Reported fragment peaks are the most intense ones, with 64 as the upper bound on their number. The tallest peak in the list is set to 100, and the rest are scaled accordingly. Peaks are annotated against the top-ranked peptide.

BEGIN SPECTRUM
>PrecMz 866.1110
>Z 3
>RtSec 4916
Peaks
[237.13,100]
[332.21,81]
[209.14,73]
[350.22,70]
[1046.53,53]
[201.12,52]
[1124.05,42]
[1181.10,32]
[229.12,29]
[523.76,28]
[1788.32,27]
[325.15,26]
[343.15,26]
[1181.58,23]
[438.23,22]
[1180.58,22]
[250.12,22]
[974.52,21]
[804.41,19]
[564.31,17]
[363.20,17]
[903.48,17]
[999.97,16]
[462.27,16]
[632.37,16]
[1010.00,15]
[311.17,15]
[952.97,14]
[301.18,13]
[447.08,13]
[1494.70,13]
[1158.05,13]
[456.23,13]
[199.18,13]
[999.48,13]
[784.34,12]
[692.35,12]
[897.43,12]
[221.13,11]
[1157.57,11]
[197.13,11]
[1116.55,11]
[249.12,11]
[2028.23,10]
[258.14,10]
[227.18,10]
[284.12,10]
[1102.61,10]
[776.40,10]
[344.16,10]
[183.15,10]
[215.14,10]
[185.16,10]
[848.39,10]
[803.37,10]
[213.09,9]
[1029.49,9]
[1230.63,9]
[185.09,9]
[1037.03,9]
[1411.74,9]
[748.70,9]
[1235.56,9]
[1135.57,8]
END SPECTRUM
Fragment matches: 250.12 (y2 +CK), 363.20 (y3 +L), 462.27 (y4 +V), 632.37 (y6 +GI), 804.41 (y8 +GD), 903.48 (y9 +V), 974.52 (y10 +A), 1102.61 (y11 +K), 952.97 (y18++), 1010.00 (y19++ +N), 1124.05 (y21++ +PM), 1180.58 (y22++ +I), 237.13 (b2 +HV), 350.22 (b3 +I), 692.35 (b6 +PMN), 1494.70 (b13), 332.21 (b3-H2O), 215.14 (b4-H2O++), 209.14 (a2)
Rank 1: HVIPMNPNTDDLFKAVGDGIVLCK
Conf.: 0.90
Modified residues: none
Formula: C115H186N30O34S2
Theoretical neutral mass: 2595.3189 Da
Mass error: -3.0 ppm
From protein: Plastin-3 (PLS3, P13797)
Measured neutral mass: 2595.311 Da
Stretches of unproven order: H1-V2, P4-M5, P7-F13, G17-D18, G19-I20, C23-K24

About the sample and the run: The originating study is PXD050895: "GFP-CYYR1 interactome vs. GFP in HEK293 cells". Sampled organism(s): Homo sapiens. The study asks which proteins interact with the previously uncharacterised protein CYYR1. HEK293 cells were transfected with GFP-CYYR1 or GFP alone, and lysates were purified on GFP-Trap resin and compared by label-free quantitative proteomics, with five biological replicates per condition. The sample: strain: HEK293; material: cell lysate; extract: GFP-Trap affinity pull-down. Proteolysis was carried out with trypsin. Precursors were fragmented using HCD; instrument: Q Exactive HF-X.